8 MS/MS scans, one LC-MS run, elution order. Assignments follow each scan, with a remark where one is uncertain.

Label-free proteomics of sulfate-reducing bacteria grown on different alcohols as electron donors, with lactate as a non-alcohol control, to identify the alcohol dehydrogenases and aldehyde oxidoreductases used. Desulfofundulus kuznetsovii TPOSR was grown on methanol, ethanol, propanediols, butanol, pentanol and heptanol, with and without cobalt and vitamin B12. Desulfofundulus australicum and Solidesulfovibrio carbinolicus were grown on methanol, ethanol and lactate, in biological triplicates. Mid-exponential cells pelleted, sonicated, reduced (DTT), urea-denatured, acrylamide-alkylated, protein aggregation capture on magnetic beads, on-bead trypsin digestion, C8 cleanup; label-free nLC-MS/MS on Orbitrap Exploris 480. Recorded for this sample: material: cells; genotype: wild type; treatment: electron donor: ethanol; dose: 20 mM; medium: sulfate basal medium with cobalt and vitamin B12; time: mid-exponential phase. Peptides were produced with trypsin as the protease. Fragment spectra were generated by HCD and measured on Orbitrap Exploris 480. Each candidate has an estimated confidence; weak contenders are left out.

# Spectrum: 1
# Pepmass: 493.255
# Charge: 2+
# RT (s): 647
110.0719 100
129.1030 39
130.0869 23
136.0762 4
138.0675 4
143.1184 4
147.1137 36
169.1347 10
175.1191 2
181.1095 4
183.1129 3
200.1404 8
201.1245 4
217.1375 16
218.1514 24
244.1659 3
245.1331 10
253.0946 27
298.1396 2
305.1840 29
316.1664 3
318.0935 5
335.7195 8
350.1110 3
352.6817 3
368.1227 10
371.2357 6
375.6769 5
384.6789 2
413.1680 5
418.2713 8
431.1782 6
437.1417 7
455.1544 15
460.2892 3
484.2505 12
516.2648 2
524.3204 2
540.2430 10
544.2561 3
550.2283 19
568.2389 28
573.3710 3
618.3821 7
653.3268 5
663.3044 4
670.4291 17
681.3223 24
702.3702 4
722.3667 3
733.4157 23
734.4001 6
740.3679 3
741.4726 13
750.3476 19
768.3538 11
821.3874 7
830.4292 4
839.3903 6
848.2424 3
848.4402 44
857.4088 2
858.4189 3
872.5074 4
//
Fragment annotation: 147.1137 (y1); 218.1514 (y2); 305.1840 (y3); 418.2713 (y4); 618.3821 (y6); 733.4157 (y7); 848.4402 (y8); 253.0946 (b2); 368.1227 (b3); 455.1544 (b4); 568.2389 (b5); 681.3223 (b6); 768.3538 (b7); 384.6789 (b7^2+); 839.3903 (b8); 129.1030 (y1-H2O); 130.0869 (y1-NH3); 200.1404 (y2-H2O); 201.1245 (y2-NH3); 830.4292 (y8-H2O); 350.1110 (b3-H2O); 437.1417 (b4-H2O); 550.2283 (b5-H2O); 663.3044 (b6-H2O); 750.3476 (b7-H2O); 375.6769 (b7-H2O^2+); 821.3874 (b8-H2O); 540.2430 (a5); 653.3268 (a6); 484.2505 (p-H2O^2+); 318.0935 (internal DDS); 431.1782 (internal DDSL); 110.0719 (imm(H))
Proposed sequence: HDDSLLSAK
Confidence: 99%

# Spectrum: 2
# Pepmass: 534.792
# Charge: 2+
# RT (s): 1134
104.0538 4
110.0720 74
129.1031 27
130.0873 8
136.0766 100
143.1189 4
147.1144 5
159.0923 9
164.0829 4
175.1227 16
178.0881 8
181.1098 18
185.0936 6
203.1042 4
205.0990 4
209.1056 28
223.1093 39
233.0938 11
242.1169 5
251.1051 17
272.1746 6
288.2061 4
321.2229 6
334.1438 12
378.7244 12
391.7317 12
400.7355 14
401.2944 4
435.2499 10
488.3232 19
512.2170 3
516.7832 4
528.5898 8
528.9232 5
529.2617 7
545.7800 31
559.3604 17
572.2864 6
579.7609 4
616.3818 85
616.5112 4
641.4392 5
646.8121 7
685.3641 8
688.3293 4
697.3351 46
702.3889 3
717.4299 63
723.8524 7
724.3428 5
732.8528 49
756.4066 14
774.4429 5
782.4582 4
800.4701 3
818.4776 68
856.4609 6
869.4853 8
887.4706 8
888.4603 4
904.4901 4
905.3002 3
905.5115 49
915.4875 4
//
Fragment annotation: 175.1227 (y1); 288.2061 (y2); 401.2944 (y3); 488.3232 (y4); 559.3604 (y5); 616.3818 (y6); 717.4299 (y7); 818.4776 (y8); 905.5115 (y9); 251.1051 (b2); 800.4701 (y8-H2O); 400.7355 (y8-H2O^2+); 233.0938 (b2-H2O); 334.1438 (b3-H2O); 223.1093 (a2); 185.0936 (internal TT-H2O); 203.1042 (internal TT); 136.0766 (imm(Y))
Proposed sequence: YSTTGASLLR
Confidence: 99%

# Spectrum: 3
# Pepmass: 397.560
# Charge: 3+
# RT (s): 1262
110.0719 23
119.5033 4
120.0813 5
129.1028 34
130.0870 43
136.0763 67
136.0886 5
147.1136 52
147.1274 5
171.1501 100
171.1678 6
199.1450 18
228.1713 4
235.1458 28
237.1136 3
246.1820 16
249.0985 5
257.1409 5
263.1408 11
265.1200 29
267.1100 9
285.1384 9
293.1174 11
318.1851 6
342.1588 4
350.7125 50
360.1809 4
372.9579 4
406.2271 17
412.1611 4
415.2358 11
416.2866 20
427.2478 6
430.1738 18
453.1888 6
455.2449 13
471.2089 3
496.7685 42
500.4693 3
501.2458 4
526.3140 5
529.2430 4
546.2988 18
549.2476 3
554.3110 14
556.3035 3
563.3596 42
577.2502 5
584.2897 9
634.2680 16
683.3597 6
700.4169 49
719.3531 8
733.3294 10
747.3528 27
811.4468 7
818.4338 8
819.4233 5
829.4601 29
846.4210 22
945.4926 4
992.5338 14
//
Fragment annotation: 147.1136 (y1); 246.1820 (y2); 416.2866 (y4); 563.3596 (y5); 700.4169 (y6); 350.7125 (y6^2+); 829.4601 (y7); 415.2358 (y7^2+); 992.5338 (y8); 496.7685 (y8^2+); 546.2988 (y9^2+); 199.1450 (b2); 945.4926 (b8); 129.1028 (y1-H2O); 130.0870 (y1-NH3); 228.1713 (y2-H2O); 811.4468 (y7-H2O); 406.2271 (y7-H2O^2+); 171.1501 (a2); 235.1458 (internal VY-CO); 249.0985 (internal EH-H2O); 257.1409 (internal HF-CO); 263.1408 (internal VY); 265.1200 (internal YE-CO); 267.1100 (internal EH); 285.1384 (internal HF); 293.1174 (internal YE); 318.1851 (internal FGI); 342.1588 (internal HFG); 412.1611 (internal YEH-H2O); 430.1738 (internal YEH); 455.2449 (internal HFGI); 529.2430 (internal VYEH); 110.0719 (imm(H)); 120.0813 (imm(F)); 136.0763 (imm(Y))
Proposed sequence: VVYEHFGIVK
Confidence: 99%

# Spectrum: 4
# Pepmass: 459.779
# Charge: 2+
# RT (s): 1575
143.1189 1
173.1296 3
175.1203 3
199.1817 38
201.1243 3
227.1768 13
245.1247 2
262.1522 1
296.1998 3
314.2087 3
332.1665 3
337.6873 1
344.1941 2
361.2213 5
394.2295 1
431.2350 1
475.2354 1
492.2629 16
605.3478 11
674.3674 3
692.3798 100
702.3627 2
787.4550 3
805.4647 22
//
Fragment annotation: 175.1203 (y1); 262.1522 (y2); 361.2213 (y3); 492.2629 (y4); 605.3478 (y5); 692.3798 (y6); 805.4647 (y7); 227.1768 (b2); 314.2087 (b3); 245.1247 (y2-NH3); 344.1941 (y3-NH3); 475.2354 (y4-NH3); 674.3674 (y6-H2O); 337.6873 (y6-H2O^2+); 787.4550 (y7-H2O); 394.2295 (y7-H2O^2+); 296.1998 (b3-H2O); 199.1817 (a2); 173.1296 (internal LS-CO); 201.1243 (internal LS); 332.1665 (internal SLM); 431.2350 (internal SLMV)
Proposed sequence: ILSLMVSR
Confidence: 99%

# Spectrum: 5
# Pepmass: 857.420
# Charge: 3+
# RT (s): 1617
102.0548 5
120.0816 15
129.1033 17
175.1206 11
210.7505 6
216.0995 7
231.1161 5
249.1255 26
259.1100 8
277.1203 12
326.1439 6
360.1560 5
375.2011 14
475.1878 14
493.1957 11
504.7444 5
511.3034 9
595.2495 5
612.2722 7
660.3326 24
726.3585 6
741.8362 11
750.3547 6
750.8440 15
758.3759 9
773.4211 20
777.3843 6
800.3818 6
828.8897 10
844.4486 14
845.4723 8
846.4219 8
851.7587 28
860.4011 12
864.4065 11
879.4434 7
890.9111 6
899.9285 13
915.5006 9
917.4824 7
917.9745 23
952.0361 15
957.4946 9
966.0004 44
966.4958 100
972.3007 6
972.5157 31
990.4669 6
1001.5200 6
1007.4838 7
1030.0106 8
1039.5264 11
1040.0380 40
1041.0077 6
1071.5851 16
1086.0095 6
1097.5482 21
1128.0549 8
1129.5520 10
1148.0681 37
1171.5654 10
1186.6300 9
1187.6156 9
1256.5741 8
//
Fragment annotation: 175.1206 (y1); 375.2011 (y3); 660.3326 (y6); 773.4211 (y7); 844.4486 (y8); 915.5006 (y9); 972.5157 (y10); 1071.5851 (y11); 1186.6300 (y12); 726.3585 (y14^2+); 917.4824 (y17^2+); 966.0004 (y18^2+); 1039.5264 (y19^2+); 277.1203 (b2); 493.1957 (b4); 990.4669 (b8); 1256.5741 (b10); 1041.0077 (b19^2+); 957.4946 (y18-NH3^2+); 259.1100 (b2-H2O); 360.1560 (b3-H2O); 475.1878 (b4-H2O); 741.8362 (b12-NH3^2+); 890.9111 (b16-NH3^2+); 102.0548 (a1); 249.1255 (a2); 851.7587 (p-NH3^3+); 120.0816 (imm(F)); 966.4958 (y18^2+ isotope)
Proposed sequence: EFTDFPPREHQDVGAALGLDAER
Confidence: 99%

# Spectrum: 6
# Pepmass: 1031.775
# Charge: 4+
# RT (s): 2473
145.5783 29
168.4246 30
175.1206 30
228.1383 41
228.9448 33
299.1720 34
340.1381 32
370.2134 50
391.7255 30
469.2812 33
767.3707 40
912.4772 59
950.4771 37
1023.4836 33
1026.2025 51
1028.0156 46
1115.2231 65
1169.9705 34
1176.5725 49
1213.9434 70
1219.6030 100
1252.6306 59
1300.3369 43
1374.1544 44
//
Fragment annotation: 175.1206 (y1); 391.7255 (y7^2+); 767.3707 (y13^2+); 1176.5725 (y31^3+); 228.1383 (b2); 299.1720 (b3); 370.2134 (b4); 469.2812 (b5); 950.4771 (y8-H2O)
Proposed sequence: LNAAVQSVIQEIIKEHDAVVFNGDGYSEEWHAEAAKR
Confidence: 60%
Alternative assignments: something unlisted (40%)

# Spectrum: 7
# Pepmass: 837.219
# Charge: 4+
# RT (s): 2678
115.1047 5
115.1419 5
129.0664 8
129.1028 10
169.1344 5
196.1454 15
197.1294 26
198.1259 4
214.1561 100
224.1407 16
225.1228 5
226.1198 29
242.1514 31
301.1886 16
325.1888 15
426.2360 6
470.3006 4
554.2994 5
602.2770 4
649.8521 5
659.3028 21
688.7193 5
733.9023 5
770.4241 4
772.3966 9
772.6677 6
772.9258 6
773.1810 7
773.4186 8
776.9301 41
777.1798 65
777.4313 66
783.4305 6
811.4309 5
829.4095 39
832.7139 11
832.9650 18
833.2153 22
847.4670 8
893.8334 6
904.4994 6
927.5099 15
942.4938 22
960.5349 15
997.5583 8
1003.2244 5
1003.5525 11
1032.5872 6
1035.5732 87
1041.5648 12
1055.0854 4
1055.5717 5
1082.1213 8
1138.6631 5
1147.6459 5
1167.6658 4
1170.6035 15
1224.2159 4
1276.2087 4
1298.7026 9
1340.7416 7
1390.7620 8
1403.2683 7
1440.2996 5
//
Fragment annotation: 301.1886 (y3); 602.2770 (y6); 659.3028 (y7); 829.4095 (y9); 942.4938 (y10); 1041.5648 (y11); 1170.6035 (y12); 1298.7026 (y13); 649.8521 (y13^2+); 770.4241 (y15^2+); 997.5583 (y19^2+); 1055.0854 (y20^2+); 1147.6459 (y22^2+); 1276.2087 (y25^2+); 893.8334 (y27^3+); 1390.7620 (y28^2+); 927.5099 (y28^3+); 1440.2996 (y29^2+); 960.5349 (y29^3+); 1003.2244 (y30^3+); 1035.5732 (y31^3+); 776.9301 (y31^4+); 242.1514 (b2); 129.1028 (y1-H2O); 224.1407 (b2-H2O); 225.1228 (b2-NH3); 777.4313 (b8-H2O); 214.1561 (a2); 832.7139 (p-H2O^4+); 832.9650 (p-NH3^4+); 129.0664 (internal GA); 198.1259 (internal PQ-CO); 226.1198 (internal PQ); 325.1888 (internal PQV); 426.2360 (internal PQVT); 470.3006 (internal IKEV); 554.2994 (internal PQVTGA); 777.1798 (y31^4+ isotope); 833.2153 (p-NH3^4+ isotope); 1003.5525 (y30^3+ isotope)
Proposed sequence: QIPQVTGASGLGKDELLVQIKEVLGIGGEDGPK
Confidence: 99%

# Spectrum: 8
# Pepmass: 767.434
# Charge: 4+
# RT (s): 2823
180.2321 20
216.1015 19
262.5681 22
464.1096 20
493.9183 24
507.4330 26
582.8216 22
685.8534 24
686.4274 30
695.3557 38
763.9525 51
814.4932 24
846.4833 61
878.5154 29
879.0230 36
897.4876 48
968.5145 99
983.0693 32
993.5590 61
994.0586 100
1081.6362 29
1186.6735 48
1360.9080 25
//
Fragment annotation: 846.4833 (y7); 1186.6735 (y10); 763.9525 (y14^2+); 814.4932 (y15^2+); 878.5154 (y16^2+); 993.5590 (y18^2+); 897.4876 (b8); 968.5145 (b9); 695.3557 (b6-H2O); 582.8216 (b11-H2O^2+); 879.0230 (y16^2+ isotope); 994.0586 (y18^2+ isotope)
Proposed sequence: EAIRQDLAAITEQTGVAILNLPADRLFK
Confidence: 90%